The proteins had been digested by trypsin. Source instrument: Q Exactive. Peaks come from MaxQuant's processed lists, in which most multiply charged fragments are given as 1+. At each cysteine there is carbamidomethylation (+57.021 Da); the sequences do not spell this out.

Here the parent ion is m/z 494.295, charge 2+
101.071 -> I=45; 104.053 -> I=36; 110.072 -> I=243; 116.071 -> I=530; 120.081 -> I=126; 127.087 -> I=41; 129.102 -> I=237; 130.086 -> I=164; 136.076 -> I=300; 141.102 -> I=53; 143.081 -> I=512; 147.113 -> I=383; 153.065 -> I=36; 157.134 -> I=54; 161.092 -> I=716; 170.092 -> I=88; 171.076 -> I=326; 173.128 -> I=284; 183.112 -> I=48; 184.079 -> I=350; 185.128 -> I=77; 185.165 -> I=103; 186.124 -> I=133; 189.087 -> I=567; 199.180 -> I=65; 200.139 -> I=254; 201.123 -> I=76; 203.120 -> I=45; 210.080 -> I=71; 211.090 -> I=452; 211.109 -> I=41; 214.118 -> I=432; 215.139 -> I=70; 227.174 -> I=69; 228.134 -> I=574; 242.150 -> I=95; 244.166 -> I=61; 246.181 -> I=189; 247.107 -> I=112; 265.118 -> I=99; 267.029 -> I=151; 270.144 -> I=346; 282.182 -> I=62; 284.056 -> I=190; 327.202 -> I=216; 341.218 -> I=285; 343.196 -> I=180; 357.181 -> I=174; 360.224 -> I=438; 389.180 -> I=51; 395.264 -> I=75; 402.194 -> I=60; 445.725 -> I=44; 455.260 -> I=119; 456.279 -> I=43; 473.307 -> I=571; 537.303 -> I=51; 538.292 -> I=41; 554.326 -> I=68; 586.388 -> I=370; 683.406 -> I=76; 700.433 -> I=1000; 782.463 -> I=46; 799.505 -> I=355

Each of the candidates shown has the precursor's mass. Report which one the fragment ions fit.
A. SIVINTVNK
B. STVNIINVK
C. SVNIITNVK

The answer is B, STVNIINVK. The counts of b and y ions that match are 3 for A, 9 for B and 3 for C.

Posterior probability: 99%
Fragment assignments:
y1: 147.113
y2: 246.181
y3: 360.224
y4: 473.307
y5: 586.388
y6: 700.433
y7: 799.505
b2: 189.087
b4: 402.194
y1-H2O: 129.102
y1-NH3: 130.086
y3-NH3: 343.196
y4-NH3: 456.279
y6-NH3: 683.406
b2-H2O: 171.076
b3-H2O: 270.144
a2: 161.092
int TV-CO: 173.128
int TV-H2O: 183.112
int VN-CO: 186.124
int II-CO: 199.180
int NI-CO: 200.139
int TV: 201.123
int VN: 214.118
int II: 227.174
int NI: 228.134
int VNI: 327.202
int NII: 341.218
int NIIN: 455.260